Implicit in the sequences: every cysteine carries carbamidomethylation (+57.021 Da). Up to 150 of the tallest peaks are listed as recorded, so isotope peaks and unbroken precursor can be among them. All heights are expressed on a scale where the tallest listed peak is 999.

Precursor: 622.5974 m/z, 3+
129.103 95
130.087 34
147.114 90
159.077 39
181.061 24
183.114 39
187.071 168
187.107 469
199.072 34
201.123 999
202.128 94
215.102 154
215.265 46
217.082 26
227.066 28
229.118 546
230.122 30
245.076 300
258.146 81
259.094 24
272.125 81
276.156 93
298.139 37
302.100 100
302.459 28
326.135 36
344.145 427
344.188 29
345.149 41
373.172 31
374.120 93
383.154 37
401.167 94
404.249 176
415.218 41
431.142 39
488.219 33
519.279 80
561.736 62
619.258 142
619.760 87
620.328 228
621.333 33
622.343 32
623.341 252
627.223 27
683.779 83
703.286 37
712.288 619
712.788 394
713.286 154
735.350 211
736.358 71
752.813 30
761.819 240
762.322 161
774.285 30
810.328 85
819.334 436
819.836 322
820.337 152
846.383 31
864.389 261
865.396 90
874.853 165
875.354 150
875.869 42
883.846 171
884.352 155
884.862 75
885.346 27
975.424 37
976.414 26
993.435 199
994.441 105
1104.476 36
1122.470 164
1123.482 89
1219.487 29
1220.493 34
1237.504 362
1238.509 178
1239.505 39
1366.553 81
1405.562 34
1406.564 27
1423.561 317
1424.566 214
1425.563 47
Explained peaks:
* 147.114 = y1 +K
* 276.156 = y2 +E
* 404.249 = y3 +K
* 519.279 = y4 +D
* 620.328 = y5 +T
* 735.350 = y6 +D
* 864.389 = y7 +E
* 993.435 = y8 +E
* 1122.470 = y9 +E
* 561.736 = y9++
* 1237.504 = y10 +D
* 619.258 = y10++
* 1366.553 = y11 +E
* 683.779 = y11++
* 1423.561 = y12 +G
* 712.288 = y12++
* 761.819 = y13++ +V
* 819.334 = y14++ +D
* 883.846 = y15++ +E
* 229.118 = b2 +VE
* 344.145 = b3 +D
* 129.103 = y1-H2O
* 130.087 = y1-NH3
* 258.146 = y2-H2O
* 846.383 = y7-H2O
* 975.424 = y8-H2O
* 976.414 = y8-NH3
* 488.219 = y8-H2O++
* 1104.476 = y9-H2O
* 1219.487 = y10-H2O
* 1220.493 = y10-NH3
* 1405.562 = y12-H2O
* 703.286 = y12-H2O++
* 752.813 = y13-H2O++
* 810.328 = y14-H2O++
* 874.853 = y15-H2O++
* 326.135 = b3-H2O
* 201.123 = a2
* 159.077 = internal GE-CO
* 187.071 = internal GE
* 187.107 = internal DV-CO
* 199.072 = internal DT-H2O
* 215.102 = internal DV
* 217.082 = internal DT
* 227.066 = internal ED-H2O
* 245.076 = internal ED
* 259.094 = internal EE
* 272.125 = internal DVG
* 302.100 = internal GED
* 373.172 = internal DKE
* 374.120 = internal EDE
* 401.167 = internal EDVG
* 431.142 = internal GEDE
* 202.128 = a2 13C
* 230.122 = b2 13C
* 345.149 = b3 13C
* 619.760 = y10++ 13C
* 621.333 = y5 13C
* 712.788 = y12++ 13C
* 713.286 = y12++ 13C2
* 736.358 = y6 13C
* 762.322 = y13++ 13C
* 819.836 = y14++ 13C
* 820.337 = y14++ 13C2
* 865.396 = y7 13C
* 875.354 = y15-H2O++ 13C
* 884.352 = y15++ 13C
* 994.441 = y8 13C
* 1123.482 = y9 13C
* 1238.509 = y10 13C
* 1239.505 = y10 13C2
* 1406.564 = y12-H2O 13C
* 1424.566 = y12 13C
* 1425.563 = y12 13C2
Best hit: VEDVGEDEEEDTDKEK, confident
Elemental formula: C74H116N18O38 | Theoretical neutral mass: 1864.7698 Da | Bond coverage: 15 of 15 | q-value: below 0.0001 | Protein match: Heat shock protein 83 (A0A7M7GKI1) | Position in protein: 250-265 | Taxon: Nasonia vitripennis | Measured neutral mass: 1864.770 Da | Order not fixed by the main ion series: none

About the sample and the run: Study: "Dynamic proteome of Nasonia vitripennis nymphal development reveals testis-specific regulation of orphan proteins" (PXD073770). Taxon: Nasonia vitripennis. The digestion used trypsin. The instrument in this experiment was Q Exactive HF.